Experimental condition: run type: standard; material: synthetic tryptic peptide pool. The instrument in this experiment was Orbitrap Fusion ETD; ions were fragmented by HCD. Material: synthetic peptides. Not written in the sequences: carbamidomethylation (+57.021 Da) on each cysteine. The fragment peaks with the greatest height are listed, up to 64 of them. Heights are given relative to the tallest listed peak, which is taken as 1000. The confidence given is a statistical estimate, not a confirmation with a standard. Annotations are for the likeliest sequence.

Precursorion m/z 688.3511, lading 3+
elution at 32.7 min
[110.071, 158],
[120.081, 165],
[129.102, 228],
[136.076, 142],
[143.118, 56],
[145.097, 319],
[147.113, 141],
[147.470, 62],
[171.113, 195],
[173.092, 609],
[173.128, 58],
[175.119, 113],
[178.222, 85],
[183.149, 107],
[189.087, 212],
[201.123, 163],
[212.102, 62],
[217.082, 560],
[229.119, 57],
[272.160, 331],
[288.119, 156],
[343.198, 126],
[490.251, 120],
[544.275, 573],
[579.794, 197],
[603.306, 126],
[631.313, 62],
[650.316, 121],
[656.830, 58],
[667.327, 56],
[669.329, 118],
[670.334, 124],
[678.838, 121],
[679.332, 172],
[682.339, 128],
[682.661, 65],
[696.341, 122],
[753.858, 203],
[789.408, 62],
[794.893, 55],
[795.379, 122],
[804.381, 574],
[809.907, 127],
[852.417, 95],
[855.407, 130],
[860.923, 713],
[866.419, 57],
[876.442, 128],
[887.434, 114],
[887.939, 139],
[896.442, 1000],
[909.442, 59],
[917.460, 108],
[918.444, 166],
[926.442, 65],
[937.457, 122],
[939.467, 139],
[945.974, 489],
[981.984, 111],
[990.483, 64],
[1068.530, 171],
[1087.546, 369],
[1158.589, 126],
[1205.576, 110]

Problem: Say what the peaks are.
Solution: 147.113 [y1 +K] | 669.329 [y6] | 855.407 [y7 +W] | 1068.530 [y9 +NV] | 1205.576 [y10 +H] | 696.341 [y12²⁺ +SV] | 753.858 [y13²⁺ +D] | 804.381 [y14²⁺ +T] | 860.923 [y15²⁺ +L] | 896.442 [y16²⁺ +A] | 945.974 [y17²⁺ +V] | 173.092 [b2 +TA] | 272.160 [b3 +V] | 343.198 [b4 +A] | 129.102 [y1-H2O] | 937.457 [y8-NH3] | 795.379 [y14-H2O²⁺] | 852.417 [y15-NH3²⁺] | 887.434 [y16-H2O²⁺] | 145.097 [a2] | 682.339 [p-H2O³⁺] | 143.118 [internal AV-CO] | 171.113 [internal AV] | 189.087 [internal TD-CO] | 217.082 [internal TD] | 110.071 [imm. H] | 887.939 [y16-H2O²⁺ 13C]

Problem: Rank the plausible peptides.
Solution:
1) TAVALTDSVHNVWHQEAGK 0.99